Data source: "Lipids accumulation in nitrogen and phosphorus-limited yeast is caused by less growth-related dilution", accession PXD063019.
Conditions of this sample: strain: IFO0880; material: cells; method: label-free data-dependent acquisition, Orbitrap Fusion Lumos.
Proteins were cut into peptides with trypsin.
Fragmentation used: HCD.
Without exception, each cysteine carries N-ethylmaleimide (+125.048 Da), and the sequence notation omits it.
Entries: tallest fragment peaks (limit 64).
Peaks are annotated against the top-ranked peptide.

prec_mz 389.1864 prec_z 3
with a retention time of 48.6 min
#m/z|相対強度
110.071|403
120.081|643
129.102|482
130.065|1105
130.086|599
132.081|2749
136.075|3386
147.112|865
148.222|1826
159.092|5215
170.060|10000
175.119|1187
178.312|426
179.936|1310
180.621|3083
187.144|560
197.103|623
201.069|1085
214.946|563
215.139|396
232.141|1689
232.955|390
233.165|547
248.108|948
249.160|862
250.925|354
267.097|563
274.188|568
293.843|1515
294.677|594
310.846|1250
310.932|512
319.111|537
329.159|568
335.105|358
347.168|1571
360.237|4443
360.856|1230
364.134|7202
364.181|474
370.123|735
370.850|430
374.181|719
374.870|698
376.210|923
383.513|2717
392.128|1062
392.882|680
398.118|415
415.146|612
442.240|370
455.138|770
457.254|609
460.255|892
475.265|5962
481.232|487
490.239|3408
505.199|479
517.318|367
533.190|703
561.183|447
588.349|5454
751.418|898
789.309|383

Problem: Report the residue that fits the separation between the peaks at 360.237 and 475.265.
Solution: Spacing 115.028 -> aspartate (D), residue mass 115.027.

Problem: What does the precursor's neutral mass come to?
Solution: (m/z − 1.00728) × 3 = 1164.537 Da.

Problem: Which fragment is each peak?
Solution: 129.102 y1-H2O+ | 130.086 y1-NH3+ | 136.075 Y immonium | 147.112 y1+ | 159.092 W immonium | 180.621 y3++ | 294.677 y5++ | 329.159 int(DGR) | 360.237 y3+ | 364.134 int(CY-CO) | 376.210 y6++ | 383.513 precursor-NH3+++ | 392.128 int(CY) | 415.146 b2+ | 442.240 int(LDGR) | 457.254 y4-H2O+ | 475.265 y4+ | 481.232 y7-H2O++ | 490.239 y7++ | 588.349 y5+ | 751.418 y6+

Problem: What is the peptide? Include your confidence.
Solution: WCYLDGRK
Chance of being right: 99%
Other possibilities: none in contention

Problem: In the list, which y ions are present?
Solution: y1, y3, y4, y5, y6 and y7.

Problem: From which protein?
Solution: DNA topoisomerase I (RHTO0S_06e06898g, A0A061B2D8, Rhodotorula toruloides), residues 414 to 421; it is shared, with other genes numbering 3.

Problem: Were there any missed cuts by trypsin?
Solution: The peptide has 1, after R7.

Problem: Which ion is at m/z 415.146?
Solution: That's b2+ at m/z 415.146, in other words the first 2 residues (WC), charge 1+.